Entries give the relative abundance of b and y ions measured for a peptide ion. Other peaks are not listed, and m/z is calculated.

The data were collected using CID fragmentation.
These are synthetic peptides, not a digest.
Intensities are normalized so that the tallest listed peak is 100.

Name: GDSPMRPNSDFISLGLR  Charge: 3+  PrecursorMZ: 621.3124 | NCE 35
  (260.088,4) = b3+
  (288.203,4) = y2+
  (329.716,5) = y6++
  (345.224,49) = y3+
  (403.250,7) = y7++
  (458.309,22) = y4+
  (471.709,3) = b9++
  (488.181,1) = b5+
  (529.222,7) = b10++
  (545.341,100) = y5+
  (561.301,3) = y10++
  (602.756,31) = b11++
  (609.828,43) = y11++
  (644.282,5) = b6+
  (658.425,41) = y6+
  (659.298,86) = b12++
  (687.878,8) = y12++
  (702.814,23) = b13++
  (741.335,19) = b7+
  (753.398,8) = y13++
  (759.356,32) = b14++
  (787.867,8) = b15++
  (801.925,53) = y14++
  (805.493,14) = y7+
  (844.409,7) = b16++
  (845.441,19) = y15++
  (855.378,1) = b8+
  (920.520,3) = y8+
  (1057.437,3) = b10+
  (1204.505,3) = b11+

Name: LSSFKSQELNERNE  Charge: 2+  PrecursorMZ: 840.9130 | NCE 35
  (389.708,5) = b7++
  (418.204,12) = y3+
  (435.224,4) = b4+
  (547.247,8) = y4+
  (563.319,7) = b5+
  (623.805,21) = y10++
  (632.314,3) = b11++
  (650.351,7) = b6+
  (661.290,27) = y5+
  (697.339,15) = y11++
  (710.365,18) = b12++
  (740.855,40) = y12++
  (767.386,71) = b13++
  (774.374,25) = y6+
  (778.409,7) = b7+
  (784.371,24) = y13++
  (903.417,20) = y7+
  (907.452,9) = b8+
  (1020.536,10) = b9+
  (1031.475,23) = y8+
  (1118.507,100) = y9+
  (1134.579,4) = b10+
  (1246.602,23) = y10+
  (1263.622,8) = b11+
  (1393.671,3) = y11+
  (1480.703,1) = y12+

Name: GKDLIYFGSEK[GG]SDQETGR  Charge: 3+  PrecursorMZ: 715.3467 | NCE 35
  (232.140,3) = y2+
  (295.648,2) = y5++
  (301.151,11) = b3+
  (333.188,15) = y3+
  (345.695,1) = b6++
  (353.162,3) = y6++
  (396.678,7) = y7++
  (414.235,14) = b4+
  (419.229,2) = b7++
  (447.740,5) = b8++
  (462.231,16) = y4+
  (491.256,2) = b9++
  (517.747,19) = y8++
  (527.319,46) = b5+
  (555.777,6) = b10++
  (582.268,6) = y9++
  (590.289,30) = y5+
  (625.784,20) = y10++
  (654.295,46) = y11++
  (676.846,56) = b11++
  (690.382,29) = b6+
  (705.316,30) = y6+
  (720.362,1) = b12++
  (727.829,39) = y12++
  (777.875,18) = b13++
  (792.348,62) = y7+
  (809.361,100) = y13++
  (837.451,29) = b7+
  (841.905,7) = b14++
  (865.903,33) = y14++
  (894.472,10) = b8+
  (906.426,10) = b15++
  (922.445,42) = y15++
  (956.950,9) = b16++
  (979.958,48) = y16++
  (981.504,16) = b9+
  (985.461,5) = b17++
  (1034.486,8) = y8+
  (1044.006,3) = y17++
  (1110.547,9) = b10+
  (1163.529,1) = y9+
  (1250.561,2) = y10+
  (1307.582,3) = y11+
  (1454.651,2) = y12+

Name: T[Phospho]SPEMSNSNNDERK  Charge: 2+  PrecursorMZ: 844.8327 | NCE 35
  (303.214,10) = y2+
  (432.257,21) = y3+
  (547.283,4) = y4+
  (597.762,14) = y10++
  (661.326,3) = y5+
  (662.283,3) = y11++
  (710.810,63) = y12++
  (754.326,100) = y13++
  (771.780,22) = b13++
  (775.369,5) = y6+
  (827.264,15) = b7+
  (862.401,5) = y7+
  (976.444,7) = y8+
  (1063.476,12) = y9+
  (1142.382,7) = b10+
  (1194.517,7) = y10+
  (1257.409,4) = b11+
  (1323.559,5) = y11+
  (1386.452,2) = b12+

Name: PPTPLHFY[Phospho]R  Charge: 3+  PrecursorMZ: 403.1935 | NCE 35
  (175.119,19) = y1+
  (283.112,4) = y3++
  (296.160,4) = b3+
  (322.182,29) = b6++
  (351.642,19) = y4++
  (393.213,36) = b4+
  (395.716,4) = b7++
  (408.184,1) = y5++
  (418.149,9) = y2+
  (456.710,38) = y6++
  (506.297,26) = b5+
  (507.234,27) = y7++
  (517.231,5) = b8++
  (555.760,100) = y8++
  (565.217,44) = y3+
  (643.356,4) = b6+
  (702.276,5) = y4+
  (912.413,4) = y6+

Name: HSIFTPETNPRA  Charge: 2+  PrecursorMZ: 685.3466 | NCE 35
  (225.098,22) = b2+
  (338.182,16) = b3+
  (343.209,5) = y3+
  (392.701,2) = y7++
  (457.252,6) = y4+
  (485.251,16) = b4+
  (558.299,18) = y5+
  (586.298,25) = b5+
  (616.817,5) = y11++
  (640.823,24) = b11++
  (784.395,100) = y7+
  (812.394,5) = b7+
  (885.442,49) = y8+
  (913.441,1) = b8+
  (1027.484,5) = b9+
  (1032.511,70) = y9+
  (1145.595,49) = y10+
  (1232.627,21) = y11+

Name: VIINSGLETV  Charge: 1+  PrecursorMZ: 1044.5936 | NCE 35
  (440.287,5) = b4+
  (527.319,6) = b5+
  (584.340,20) = b6+
  (605.314,19) = y6+
  (697.424,34) = b7+
  (719.357,31) = y7+
  (826.467,80) = b8+
  (832.441,40) = y8+
  (927.515,100) = b9+
  (945.525,8) = y9+

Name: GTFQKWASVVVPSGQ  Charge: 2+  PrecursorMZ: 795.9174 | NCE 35
  (291.130,1) = y3+
  (388.183,70) = y4+
  (487.251,34) = y5+
  (586.320,12) = y6+
  (650.856,1) = b12++
  (685.388,3) = y7+
  (722.883,2) = b14++
  (748.378,2) = b6+
  (772.420,7) = y8+
  (819.415,8) = b7+
  (843.457,1) = y9+
  (906.447,3) = b8+
  (1005.515,25) = b9+
  (1029.536,2) = y10+
  (1104.584,44) = b10+
  (1203.652,100) = b11+

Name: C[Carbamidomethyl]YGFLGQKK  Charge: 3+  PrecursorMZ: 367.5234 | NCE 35
  (147.113,3) = y1+
  (230.648,6) = y4++
  (275.208,1) = y2+
  (287.190,8) = y5++
  (324.101,7) = b2+
  (360.724,6) = y6++
  (381.123,4) = b3+
  (389.235,100) = y7++
  (403.266,2) = y3+
  (460.288,22) = y4+
  (470.766,49) = y8++
  (477.729,6) = b8++
  (528.191,10) = b4+
  (573.372,6) = y5+